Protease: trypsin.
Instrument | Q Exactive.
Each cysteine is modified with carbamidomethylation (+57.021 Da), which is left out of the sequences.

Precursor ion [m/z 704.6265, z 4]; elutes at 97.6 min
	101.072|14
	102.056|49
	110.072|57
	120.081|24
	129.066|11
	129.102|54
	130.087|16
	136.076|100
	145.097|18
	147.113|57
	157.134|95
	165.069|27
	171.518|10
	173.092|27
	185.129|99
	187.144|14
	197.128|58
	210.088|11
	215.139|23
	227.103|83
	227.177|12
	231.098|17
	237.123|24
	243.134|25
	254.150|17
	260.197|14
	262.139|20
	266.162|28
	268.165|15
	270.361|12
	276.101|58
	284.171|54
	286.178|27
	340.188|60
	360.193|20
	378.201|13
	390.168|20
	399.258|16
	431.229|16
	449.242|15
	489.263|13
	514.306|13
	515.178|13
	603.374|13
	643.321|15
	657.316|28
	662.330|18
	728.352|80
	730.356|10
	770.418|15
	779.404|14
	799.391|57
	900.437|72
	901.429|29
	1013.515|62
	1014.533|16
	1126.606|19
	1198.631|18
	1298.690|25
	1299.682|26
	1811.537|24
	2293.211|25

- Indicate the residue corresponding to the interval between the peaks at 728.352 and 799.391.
  Between the peaks lies a gap of 71.039, matching alanine (A), for which the residue mass is 71.037.

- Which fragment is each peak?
  147.11	y1
284.17	y2
657.32	y5
728.35	y6
799.39	y7
900.44	y8
1013.52	y9
1126.61	y10
1298.69	y12
1014.53	y18^2+
185.13	b2
399.26	b4
129.10	y1-H2O
130.09	y1-NH3
266.16	y2-H2O
157.13	a2
145.10	int. TA-CO
173.09	int. TA
187.14	int. IT-CO
197.13	int. IT-H2O
215.14	int. IT
227.10	int. PE
227.18	int. IL
243.13	int. EI
268.17	int. AIT-H2O
276.10	int. M[Oxidation]Q
286.18	int. AIT
340.19	int. PEI
360.19	int. ITY-H2O
378.20	int. ITY
390.17	int. YPE
449.24	int. AITY
101.07	imm. Q
102.06	imm. E
110.07	imm. H
136.08	imm. Y
1299.68	y12 isotope

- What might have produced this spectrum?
  LAITYPEILEM[Oxidation]QVTAIITAACNVHK
Probability: 0.98

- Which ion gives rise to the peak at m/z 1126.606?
  The peak at m/z 1126.606 is the ion y10, which here means the last 10 residues (IITAACNVHK), charge 1+.

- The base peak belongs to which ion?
  That's imm. Y at m/z 136.076, in other words the immonium ion of tyrosine.

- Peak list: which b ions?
  b2 and b4.